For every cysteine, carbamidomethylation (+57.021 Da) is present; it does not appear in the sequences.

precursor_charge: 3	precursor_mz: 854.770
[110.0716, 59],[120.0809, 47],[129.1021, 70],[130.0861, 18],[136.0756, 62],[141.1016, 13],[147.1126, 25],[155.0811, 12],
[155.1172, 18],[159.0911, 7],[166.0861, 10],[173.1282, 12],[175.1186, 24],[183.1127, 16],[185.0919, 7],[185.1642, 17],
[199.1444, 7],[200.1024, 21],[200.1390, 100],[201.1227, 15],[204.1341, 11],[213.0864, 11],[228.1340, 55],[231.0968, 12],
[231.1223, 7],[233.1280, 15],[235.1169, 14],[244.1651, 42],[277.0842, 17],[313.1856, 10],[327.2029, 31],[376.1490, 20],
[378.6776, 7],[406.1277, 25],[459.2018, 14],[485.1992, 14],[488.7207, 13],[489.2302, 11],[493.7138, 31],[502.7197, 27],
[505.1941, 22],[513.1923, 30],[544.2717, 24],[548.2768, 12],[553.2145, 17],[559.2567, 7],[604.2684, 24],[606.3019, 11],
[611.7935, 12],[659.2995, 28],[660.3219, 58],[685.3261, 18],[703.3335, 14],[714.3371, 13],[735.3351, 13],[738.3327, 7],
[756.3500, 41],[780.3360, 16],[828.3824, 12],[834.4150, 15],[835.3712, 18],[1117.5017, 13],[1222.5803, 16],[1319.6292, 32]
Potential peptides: {"NIVVM(+15.99)EEVVITPPYQVENCKGK": "90%"}
Modified residues: oxidation on M5; Bonds covered: 9 of 21; Order not fixed by the main ion series: N1-I2, V4-T11, P13-Q15, N18-K20
Labelled peaks:
[110.0716, 59] <none>,[120.0809, 47] <none>,[129.1021, 70] <y1-H2O>,[130.0861, 18] <y1-NH3>,[136.0756, 62] <imm Y>,[141.1016, 13] <none>,[147.1126, 25] <y1>,[155.0811, 12] <none>,
[155.1172, 18] <none>,[159.0911, 7] <none>,[166.0861, 10] <none>,[173.1282, 12] <none>,[175.1186, 24] <none>,[183.1127, 16] <none>,[185.0919, 7] <none>,[185.1642, 17] <none>,
[199.1444, 7] <none>,[200.1024, 21] <none>,[200.1390, 100] <a2>,[201.1227, 15] <none>,[204.1341, 11] <y2>,[213.0864, 11] <none>,[228.1340, 55] <b2>,[231.0968, 12] <none>,
[231.1223, 7] <none>,[233.1280, 15] <none>,[235.1169, 14] <none>,[244.1651, 42] <none>,[277.0842, 17] <none>,[313.1856, 10] <none>,[327.2029, 31] <b3>,[376.1490, 20] <none>,
[378.6776, 7] <none>,[406.1277, 25] <M(+15.99)EE internal>,[459.2018, 14] <none>,[485.1992, 14] <none>,[488.7207, 13] <none>,[489.2302, 11] <none>,[493.7138, 31] <none>,[502.7197, 27] <none>,
[505.1941, 22] <VM(+15.99)EE internal>,[513.1923, 30] <none>,[544.2717, 24] <none>,[548.2768, 12] <none>,[553.2145, 17] <none>,[559.2567, 7] <none>,[604.2684, 24] <none>,[606.3019, 11] <y5>,
[611.7935, 12] <y10++>,[659.2995, 28] <none>,[660.3219, 58] <y11++>,[685.3261, 18] <b6-NH3>,[703.3335, 14] <none>,[714.3371, 13] <none>,[735.3351, 13] <y6>,[738.3327, 7] <none>,
[756.3500, 41] <none>,[780.3360, 16] <none>,[828.3824, 12] <none>,[834.4150, 15] <y7>,[835.3712, 18] <none>,[1117.5017, 13] <none>,[1222.5803, 16] <y10>,[1319.6292, 32] <y11>

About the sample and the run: The sample originates from Homo sapiens. Digested with trypsin. Acquired with HCD fragmentation.